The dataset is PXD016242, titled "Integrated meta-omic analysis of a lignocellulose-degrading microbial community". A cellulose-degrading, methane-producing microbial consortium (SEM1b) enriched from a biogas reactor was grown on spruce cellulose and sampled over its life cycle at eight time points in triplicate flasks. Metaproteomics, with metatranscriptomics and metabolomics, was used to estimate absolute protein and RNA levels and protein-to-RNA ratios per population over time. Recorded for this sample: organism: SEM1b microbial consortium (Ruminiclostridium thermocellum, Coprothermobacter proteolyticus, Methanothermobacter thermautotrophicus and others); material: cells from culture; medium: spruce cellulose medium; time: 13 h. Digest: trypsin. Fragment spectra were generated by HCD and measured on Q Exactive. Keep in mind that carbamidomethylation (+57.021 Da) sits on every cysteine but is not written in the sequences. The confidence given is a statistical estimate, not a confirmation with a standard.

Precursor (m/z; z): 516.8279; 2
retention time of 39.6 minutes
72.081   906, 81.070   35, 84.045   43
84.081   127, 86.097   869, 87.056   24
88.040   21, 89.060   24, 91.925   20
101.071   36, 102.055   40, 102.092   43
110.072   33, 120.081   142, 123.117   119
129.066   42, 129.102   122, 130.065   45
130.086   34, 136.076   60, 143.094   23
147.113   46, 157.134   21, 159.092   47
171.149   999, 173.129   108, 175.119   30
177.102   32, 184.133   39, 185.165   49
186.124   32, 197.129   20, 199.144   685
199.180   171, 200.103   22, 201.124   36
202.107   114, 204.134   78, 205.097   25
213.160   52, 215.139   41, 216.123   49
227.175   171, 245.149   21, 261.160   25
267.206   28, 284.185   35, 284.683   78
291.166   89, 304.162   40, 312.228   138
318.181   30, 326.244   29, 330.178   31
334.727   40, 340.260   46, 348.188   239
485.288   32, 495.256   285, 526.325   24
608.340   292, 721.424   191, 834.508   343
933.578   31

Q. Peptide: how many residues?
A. It contains 10 residues.

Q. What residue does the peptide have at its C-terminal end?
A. The residue is lysine (K).

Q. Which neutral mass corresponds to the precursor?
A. That works out to 1031.641 Da: (m/z − 1.00728) × 2.

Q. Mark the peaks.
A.
y1 +K 147.113
y2 +G 204.134
y3 +S 291.166
y4 +G 348.188
y5 +F 495.256
y6 +L 608.340
y7 +L 721.424
y8 +L 834.508
y9 +V 933.578
b2 +VV 199.144
b3 +L 312.228
y1-H2O 129.102
y1-NH3 130.086
y2-H2O 186.124
y4-H2O 330.178
a2 171.149
internal FG-CO 177.102
internal VL-CO 185.165
internal LL-CO 199.180
internal FG 205.097
internal VL 213.160
internal LL 227.175
internal LF 261.160
internal LFG 318.181
internal VLL 326.244
internal LLL 340.260
immonium V 72.081
immonium K-NH3 84.081
immonium L/I 86.097
immonium F 120.081

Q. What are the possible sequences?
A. VVLLLFGSGK
Estimated confidence: 99%
Alternatives: none found

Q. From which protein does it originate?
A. TATA-box-binding protein (tbp, O27664, Methanothermobacter thermautotrophicus), residues 143 to 152.

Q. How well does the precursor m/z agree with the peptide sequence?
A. The calculated m/z equals 516.8262; accordingly, the error equals +3.2 ppm.

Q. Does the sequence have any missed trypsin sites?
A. None present.

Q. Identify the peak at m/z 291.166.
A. The ion observed at m/z 291.166 is y3. It represents the last 3 residues (SGK), charge 1+.